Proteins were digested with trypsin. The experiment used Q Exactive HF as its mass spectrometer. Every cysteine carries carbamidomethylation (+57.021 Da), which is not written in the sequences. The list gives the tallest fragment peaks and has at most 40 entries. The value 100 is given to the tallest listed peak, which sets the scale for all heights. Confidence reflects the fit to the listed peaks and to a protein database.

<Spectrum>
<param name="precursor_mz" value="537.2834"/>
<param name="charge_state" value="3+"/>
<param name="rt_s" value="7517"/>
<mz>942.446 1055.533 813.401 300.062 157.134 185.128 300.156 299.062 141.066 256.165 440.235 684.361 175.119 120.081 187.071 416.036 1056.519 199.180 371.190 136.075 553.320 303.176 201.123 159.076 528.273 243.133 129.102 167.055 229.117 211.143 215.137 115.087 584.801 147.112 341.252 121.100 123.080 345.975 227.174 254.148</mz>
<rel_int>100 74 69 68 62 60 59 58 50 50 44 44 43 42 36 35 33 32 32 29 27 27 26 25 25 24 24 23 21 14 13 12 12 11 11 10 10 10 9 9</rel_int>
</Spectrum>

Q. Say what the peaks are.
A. 942.446 -> y7 | 1055.533 -> y8 | 813.401 -> y6 | 157.134 -> int(LA-CO) | 185.128 -> int(LA) | 300.156 -> b3 | 256.165 -> int(LAA) | 440.235 -> y3 | 684.361 -> y5 | 175.119 -> y1 | 187.071 -> b2 | 199.180 -> int(II-CO) | 371.190 -> b4 | 553.320 -> y4 | 303.176 -> y2 | 201.123 -> int(DL-CO) | 159.076 -> a2 | 528.273 -> y8^2+ | 243.133 -> int(IE) | 229.117 -> int(DL) | 215.137 -> int(IE-CO) | 584.801 -> y9^2+ | 227.174 -> int(II)

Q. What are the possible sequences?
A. ADLAAIIEEMLHQR
Estimated probability: 99%
Other candidates: none

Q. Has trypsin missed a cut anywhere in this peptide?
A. No site was missed.

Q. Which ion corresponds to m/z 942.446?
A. It is y7 at m/z 942.446: the last 7 residues (EEMLHQR), charge 1+.

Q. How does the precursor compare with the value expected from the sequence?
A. Since the calculated m/z is 537.2837, the error works out to -0.6 ppm.

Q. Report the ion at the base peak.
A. The peak at m/z 942.446 is the ion y7, which here means the last 7 residues (EEMLHQR), charge 1+.